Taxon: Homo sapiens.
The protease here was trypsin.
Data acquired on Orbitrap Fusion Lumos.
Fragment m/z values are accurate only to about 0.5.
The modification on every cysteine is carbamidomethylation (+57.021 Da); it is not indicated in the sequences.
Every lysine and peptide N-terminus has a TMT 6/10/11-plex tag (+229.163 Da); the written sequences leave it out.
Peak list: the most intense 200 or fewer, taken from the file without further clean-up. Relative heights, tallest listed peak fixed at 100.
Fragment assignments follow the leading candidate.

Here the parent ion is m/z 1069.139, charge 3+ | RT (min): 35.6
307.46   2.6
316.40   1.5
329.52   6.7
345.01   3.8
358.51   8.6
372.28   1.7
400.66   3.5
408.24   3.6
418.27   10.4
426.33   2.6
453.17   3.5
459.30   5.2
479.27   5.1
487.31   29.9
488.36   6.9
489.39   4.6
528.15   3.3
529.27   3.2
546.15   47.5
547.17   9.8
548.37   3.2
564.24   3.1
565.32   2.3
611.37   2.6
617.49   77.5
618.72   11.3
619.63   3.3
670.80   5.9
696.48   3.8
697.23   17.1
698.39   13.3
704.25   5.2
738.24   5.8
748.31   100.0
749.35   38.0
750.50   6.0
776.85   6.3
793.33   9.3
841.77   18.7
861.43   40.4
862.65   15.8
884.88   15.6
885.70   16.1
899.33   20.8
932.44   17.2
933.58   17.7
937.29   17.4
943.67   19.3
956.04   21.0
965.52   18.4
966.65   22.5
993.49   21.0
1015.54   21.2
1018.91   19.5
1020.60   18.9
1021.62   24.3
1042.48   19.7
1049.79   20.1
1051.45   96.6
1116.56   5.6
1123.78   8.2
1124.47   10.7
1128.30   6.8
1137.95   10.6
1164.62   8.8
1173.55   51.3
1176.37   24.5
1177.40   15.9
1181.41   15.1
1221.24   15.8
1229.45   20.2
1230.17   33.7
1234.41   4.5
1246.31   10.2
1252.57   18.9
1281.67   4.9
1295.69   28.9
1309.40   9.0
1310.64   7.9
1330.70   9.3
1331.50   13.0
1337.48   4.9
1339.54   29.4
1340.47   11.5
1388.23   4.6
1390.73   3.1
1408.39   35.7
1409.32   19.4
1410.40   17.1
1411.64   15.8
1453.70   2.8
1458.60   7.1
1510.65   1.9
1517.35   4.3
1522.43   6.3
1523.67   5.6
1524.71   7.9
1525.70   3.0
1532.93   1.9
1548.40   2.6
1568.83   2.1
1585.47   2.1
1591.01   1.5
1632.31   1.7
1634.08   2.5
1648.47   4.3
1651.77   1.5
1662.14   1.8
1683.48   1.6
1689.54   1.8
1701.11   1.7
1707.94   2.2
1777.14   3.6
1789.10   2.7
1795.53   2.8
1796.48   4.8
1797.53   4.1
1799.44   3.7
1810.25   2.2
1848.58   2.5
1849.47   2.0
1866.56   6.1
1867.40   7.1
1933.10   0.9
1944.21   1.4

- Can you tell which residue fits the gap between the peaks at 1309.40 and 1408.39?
  The spacing comes out at 98.99. That corresponds to valine (V), residue mass 99.07.

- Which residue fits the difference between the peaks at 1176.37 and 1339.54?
  That is a gap of 163.17, so it matches tyrosine (Y) (residue mass 163.06).

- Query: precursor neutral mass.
  A neutral mass of 3204.395 Da follows from (m/z − 1.00728) × 3.

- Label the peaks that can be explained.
  y3 +QDR	418.27
y4 +Q	546.15
y5 +A	617.49
y6 +M	748.31
y7 +I	861.43
y8 +A	932.44
y10 +DE	1176.37
y11 +Y	1339.54
y15(2+)	899.33
b2 +QE	487.31
b4 +PL	697.23
b9	1252.57
b10 +G	1309.40
b11 +V	1408.39
b12 +N	1522.43
b13(2+) +C	841.77
b16(2+) +LAY	1015.54
b18(2+) +DE	1137.95
b20(2+) +AI	1229.45
b22(2+) +MA	1330.70
b24(2+) +QQ	1458.60
y4-H2O	528.15
b9-H2O	1234.41
b13-H3PO4(2+)	793.33
b15-H3PO4(2+)	884.88
b16-H3PO4(2+)	966.65
b19-H3PO4(2+)	1124.47
a2	459.30
b2 13C	488.36
y4 13C	547.17
y6 13C	749.35
y10 13C	1177.40
y11 13C	1340.47
b11 13C	1409.32

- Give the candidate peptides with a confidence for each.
  QEPLGS[Phospho]DSEGVNCLAYDEAIMAQQDR
Confidence: good, 90%
Not ruled out: QEPLGSDS[Phospho]EGVNCLAYDEAIMAQQDR, speculative, 10%
The peaks do not settle the modification site.